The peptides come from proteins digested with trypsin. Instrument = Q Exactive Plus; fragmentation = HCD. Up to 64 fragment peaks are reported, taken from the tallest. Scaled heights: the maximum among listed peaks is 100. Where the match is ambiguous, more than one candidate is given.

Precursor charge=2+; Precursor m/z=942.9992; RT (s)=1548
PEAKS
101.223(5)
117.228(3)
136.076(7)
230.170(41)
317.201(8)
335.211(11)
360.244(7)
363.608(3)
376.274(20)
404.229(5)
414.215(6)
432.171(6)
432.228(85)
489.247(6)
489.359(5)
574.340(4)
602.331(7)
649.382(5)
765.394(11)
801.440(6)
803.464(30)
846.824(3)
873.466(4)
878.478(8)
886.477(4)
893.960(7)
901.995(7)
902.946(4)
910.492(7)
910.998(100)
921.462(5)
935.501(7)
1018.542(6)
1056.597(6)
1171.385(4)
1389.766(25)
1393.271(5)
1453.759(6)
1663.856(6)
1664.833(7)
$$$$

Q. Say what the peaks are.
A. 376.27 = y1; 489.36 = y2; 649.38 = y3; 803.46 = y5; 1453.76 = y11; 317.20 = b1; 432.23 = b2; 489.25 = b3; 602.33 = b4; 765.39 = b5; 878.48 = b6; 935.50 = b7; 1056.60 = y8-CH4SO; 1389.77 = y11-CH4SO; 414.22 = b2-H2O; 1018.54 = b8-CH4SO; 404.23 = a2; 574.34 = a4; 911.00 = precursor-CH4SO++; 136.08 = Imm-Y; 230.17 = whole tag

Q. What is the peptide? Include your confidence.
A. [+229.1629]-SN[+0.9840]GIYLGM[+15.9949]PGC[+57.0215]LK[+229.1629]
Confidence in the match: 98%

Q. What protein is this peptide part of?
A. Endoplasmic reticulum resident protein 29 (ERP29, P81628), residues 138 to 150.

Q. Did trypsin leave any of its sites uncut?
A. None.

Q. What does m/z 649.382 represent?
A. The peak at m/z 649.382 comes from y3, that is, the last 3 residues (CLK), charge 1+.